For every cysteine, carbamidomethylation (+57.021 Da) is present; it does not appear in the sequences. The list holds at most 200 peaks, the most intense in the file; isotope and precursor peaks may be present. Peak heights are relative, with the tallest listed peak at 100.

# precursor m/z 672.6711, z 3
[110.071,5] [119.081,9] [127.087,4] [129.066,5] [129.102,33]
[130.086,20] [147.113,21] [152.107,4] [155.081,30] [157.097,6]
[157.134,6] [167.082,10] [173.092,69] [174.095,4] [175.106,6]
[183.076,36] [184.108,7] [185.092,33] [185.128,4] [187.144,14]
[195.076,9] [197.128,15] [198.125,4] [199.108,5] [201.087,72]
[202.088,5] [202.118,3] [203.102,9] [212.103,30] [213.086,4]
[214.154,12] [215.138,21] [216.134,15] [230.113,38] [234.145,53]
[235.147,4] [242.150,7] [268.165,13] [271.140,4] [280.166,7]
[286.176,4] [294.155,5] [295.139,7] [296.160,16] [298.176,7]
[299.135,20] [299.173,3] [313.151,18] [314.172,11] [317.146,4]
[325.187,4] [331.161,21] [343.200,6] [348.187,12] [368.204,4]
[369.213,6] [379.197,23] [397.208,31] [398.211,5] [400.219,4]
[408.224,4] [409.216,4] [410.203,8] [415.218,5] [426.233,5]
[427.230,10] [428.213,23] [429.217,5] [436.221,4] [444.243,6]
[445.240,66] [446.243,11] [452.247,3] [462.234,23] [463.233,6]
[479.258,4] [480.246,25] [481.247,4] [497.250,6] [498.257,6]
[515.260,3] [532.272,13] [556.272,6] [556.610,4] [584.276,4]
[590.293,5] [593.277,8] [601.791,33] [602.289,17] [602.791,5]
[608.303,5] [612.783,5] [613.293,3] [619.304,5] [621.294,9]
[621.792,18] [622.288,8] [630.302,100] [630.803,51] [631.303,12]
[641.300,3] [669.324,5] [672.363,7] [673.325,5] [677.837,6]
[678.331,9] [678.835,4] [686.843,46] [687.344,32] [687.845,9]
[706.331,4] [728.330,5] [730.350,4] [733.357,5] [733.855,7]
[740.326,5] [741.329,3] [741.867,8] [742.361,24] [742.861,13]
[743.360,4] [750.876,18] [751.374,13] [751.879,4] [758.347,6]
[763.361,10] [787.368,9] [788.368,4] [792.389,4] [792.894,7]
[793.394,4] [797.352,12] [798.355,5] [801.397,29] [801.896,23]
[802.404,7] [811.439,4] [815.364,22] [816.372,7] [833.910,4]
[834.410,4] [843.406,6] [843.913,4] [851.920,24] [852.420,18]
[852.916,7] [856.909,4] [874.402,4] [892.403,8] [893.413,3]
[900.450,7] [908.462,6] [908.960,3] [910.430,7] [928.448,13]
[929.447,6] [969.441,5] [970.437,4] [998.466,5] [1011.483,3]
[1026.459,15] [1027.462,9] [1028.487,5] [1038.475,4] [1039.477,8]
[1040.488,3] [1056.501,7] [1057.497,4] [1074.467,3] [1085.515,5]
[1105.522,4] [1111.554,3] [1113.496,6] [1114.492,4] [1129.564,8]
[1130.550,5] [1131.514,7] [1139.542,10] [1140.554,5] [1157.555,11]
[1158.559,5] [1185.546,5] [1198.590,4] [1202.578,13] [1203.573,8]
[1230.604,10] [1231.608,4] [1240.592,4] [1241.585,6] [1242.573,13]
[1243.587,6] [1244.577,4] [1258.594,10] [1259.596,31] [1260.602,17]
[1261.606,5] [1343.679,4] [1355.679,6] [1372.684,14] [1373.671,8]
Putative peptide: EALTTQLGPGREGSSSPNSK (very high)
Molecular formula: C82H138N26O33; Calculated mass: 2014.9920 Da; Error: -0.2 ppm; Matched intensity: 72%; Order not fixed by the main ion series: E1-A2, G10-R11
Peak identities:
  147.113 y1
  234.145 y2
  348.187 y3
  445.240 y4
  532.272 y5
  619.304 y6
  706.331 y7
  763.361 y8
  892.403 y9
  1105.522 y11
  1202.578 y12
  601.791 y12^2
  1259.596 y13
  630.302 y13^2
  1372.684 y14
  686.843 y14^2
  750.876 y15^2
  801.397 y16^2
  851.920 y17^2
  908.462 y18^2
  201.087 b2
  314.172 b3
  415.218 b4
  129.102 y1-H2O
  130.086 y1-NH3
  216.134 y2-H2O
  331.161 y3-NH3
  427.230 y4-H2O
  428.213 y4-NH3
  1185.546 y12-NH3
  593.277 y12-NH3^2
  1241.585 y13-H2O
  1242.573 y13-NH3
  621.294 y13-H2O^2
  621.792 y13-NH3^2
  677.837 y14-H2O^2
  678.331 y14-NH3^2
  741.867 y15-H2O^2
  742.361 y15-NH3^2
  792.389 y16-H2O^2
  843.406 y17-NH3^2
  183.076 b2-H2O
  296.160 b3-H2O
  397.208 b4-H2O
  173.092 a2
  286.176 a3
  127.087 int(GP-CO)
  155.081 int(GP)
  157.097 int(SP-CO)
  157.134 int(AL-CO)
  167.082 int(SP-H2O)
  175.106 int(TT-CO)
  184.108 int(PN-CO)
  185.092 int(SP)
  185.128 int(AL)
  187.144 int(LT-CO)
  197.128 int(LT-H2O)
  202.118 int(TQ-CO)
  203.102 int(TT)
  212.103 int(PN)
  214.154 int(QL-CO)
  215.138 int(LT)
  230.113 int(TQ)
  242.150 int(QL)
  268.165 int(LGP)
  299.135 int(SPN)
  299.173 int(QLG)
  325.187 int(LGPG)
  343.200 int(TQL)
  368.204 int(GPGR)
  400.219 int(TQLG)
  444.243 int(LTTQ)
  584.276 int(PGREGS)
  174.095 a2 iso1
  202.088 b2 iso1
  235.147 y2 iso1
  398.211 b4-H2O iso1
  429.217 y4-NH3 iso1
  446.243 y4 iso1
  602.289 y12^2 iso1
  602.791 y12^2 iso2
  622.288 y13-NH3^2 iso1
  630.803 y13^2 iso1
  631.303 y13^2 iso2
  678.835 y14-NH3^2 iso1
  687.344 y14^2 iso1
  687.845 y14^2 iso2
  742.861 y15-NH3^2 iso1
  743.360 y15-NH3^2 iso2
  751.374 y15^2 iso1
  751.879 y15^2 iso2
  792.894 y16-H2O^2 iso1
  793.394 y16-H2O^2 iso2
  801.896 y16^2 iso1
  802.404 y16^2 iso2
  843.913 y17-NH3^2 iso1
  852.420 y17^2 iso1
  852.916 y17^2 iso2
  893.413 y9 iso1
  908.960 y18^2 iso1
  1203.573 y12 iso1
  1243.587 y13-NH3 iso1
  1260.602 y13 iso1
  1261.606 y13 iso2

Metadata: Experimental condition: run type: standard. Fragmentation: HCD. Origin: chemical peptide synthesis.